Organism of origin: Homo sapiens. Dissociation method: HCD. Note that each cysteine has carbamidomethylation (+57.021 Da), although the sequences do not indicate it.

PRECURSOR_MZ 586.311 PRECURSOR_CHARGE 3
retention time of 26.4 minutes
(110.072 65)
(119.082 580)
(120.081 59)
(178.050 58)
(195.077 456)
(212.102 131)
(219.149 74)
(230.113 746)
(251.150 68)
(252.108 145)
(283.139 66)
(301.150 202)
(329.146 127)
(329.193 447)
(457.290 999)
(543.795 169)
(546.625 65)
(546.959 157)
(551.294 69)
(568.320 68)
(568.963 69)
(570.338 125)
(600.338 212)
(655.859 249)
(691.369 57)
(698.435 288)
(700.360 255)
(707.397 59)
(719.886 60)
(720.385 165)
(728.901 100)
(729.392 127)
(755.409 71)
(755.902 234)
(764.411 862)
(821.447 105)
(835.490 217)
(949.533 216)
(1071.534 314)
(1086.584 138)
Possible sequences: not identified
Measured neutral mass: 1755.911 Da